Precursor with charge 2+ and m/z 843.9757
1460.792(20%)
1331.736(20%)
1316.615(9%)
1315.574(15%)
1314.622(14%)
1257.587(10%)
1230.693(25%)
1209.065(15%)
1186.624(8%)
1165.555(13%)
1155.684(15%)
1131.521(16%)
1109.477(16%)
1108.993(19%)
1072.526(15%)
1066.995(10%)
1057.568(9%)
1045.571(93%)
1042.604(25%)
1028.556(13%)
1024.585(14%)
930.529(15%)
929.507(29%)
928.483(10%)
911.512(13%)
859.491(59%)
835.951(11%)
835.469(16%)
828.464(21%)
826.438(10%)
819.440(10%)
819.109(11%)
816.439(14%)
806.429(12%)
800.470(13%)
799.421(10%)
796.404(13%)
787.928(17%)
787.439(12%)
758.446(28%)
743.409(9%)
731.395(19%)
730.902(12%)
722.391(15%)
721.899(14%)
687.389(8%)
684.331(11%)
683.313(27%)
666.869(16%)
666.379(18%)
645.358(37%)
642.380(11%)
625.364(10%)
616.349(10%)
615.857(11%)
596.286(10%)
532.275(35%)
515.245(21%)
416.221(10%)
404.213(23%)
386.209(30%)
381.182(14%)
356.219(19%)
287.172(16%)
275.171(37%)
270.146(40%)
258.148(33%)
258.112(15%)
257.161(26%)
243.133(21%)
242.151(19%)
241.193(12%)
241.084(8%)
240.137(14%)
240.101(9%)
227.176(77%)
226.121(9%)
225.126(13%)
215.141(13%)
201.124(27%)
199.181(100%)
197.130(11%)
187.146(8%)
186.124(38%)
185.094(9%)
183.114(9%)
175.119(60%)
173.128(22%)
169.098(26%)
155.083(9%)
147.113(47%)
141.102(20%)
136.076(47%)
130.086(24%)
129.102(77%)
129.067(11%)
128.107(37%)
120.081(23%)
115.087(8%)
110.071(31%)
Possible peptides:
1. LLETK[Carbamidomethyl]WTLLQEQK | very likely, 90%
Modifications: carbamidomethylation on K5 | Calculated monoisotopic mass: 1685.9352 Da | Explained intensity: 57% | Backbone bonds with an ion: 12 of 12 | Precursor neutral mass: 1685.937 Da | Order taken from the database: none
Interpreted peaks: 129.102 [y1-H2O]; 130.086 [y1-NH3]; 147.113 [y1]; 187.146 [int(TL-CO)]; 197.130 [int(TL-H2O)]; 199.181 [a2]; 215.141 [int(TL)]; 225.126 [int(LE-H2O)]; 227.176 [b2]; 242.151 [int(LQ)]; 243.133 [int(LE)]; 257.161 [y2-H2O]; 258.112 [int(QE)]; 258.148 [y2-NH3]; 275.171 [y2]; 287.172 [int(TK[Carbamidomethyl])]; 356.219 [b3]; 386.209 [y3-H2O]; 404.213 [y3]; 515.245 [y4-NH3]; 532.275 [y4]; 615.857 [y9^2+]; 625.364 [b5-NH3]; 642.380 [b5]; 645.358 [y5]; 666.379 [y10^2+]; 721.899 [y11-H2O^2+]; 722.391 [y11-NH3^2+]; 730.902 [y11^2+]; 758.446 [y6]; 787.439 [y12^2+]; 800.470 [a6]; 828.464 [b6]; 835.469 [parent-NH3^2+]; 859.491 [y7]; 911.512 [b7-H2O]; 929.507 [b7]; 1024.585 [b8-H2O]; 1028.556 [y8-NH3]; 1042.604 [b8]; 1045.571 [y8]; 1155.684 [b9]; 1230.693 [y9]; 1331.736 [y10]; 1460.792 [y11]

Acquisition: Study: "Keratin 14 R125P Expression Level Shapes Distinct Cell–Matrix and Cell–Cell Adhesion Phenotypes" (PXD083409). The biological material was derived from Homo sapiens. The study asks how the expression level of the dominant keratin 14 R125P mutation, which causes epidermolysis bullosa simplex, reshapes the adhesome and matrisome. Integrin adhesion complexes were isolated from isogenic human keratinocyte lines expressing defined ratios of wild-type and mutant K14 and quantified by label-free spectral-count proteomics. Sample details: material: integrin adhesion complexes from keratinocytes; time: 72 h culture; extract: DTBP-crosslinked integrin adhesion complex isolation, in-gel trypsin digestion. Peptides were produced with trypsin as the protease. The instrument in this experiment was Q Exactive HF.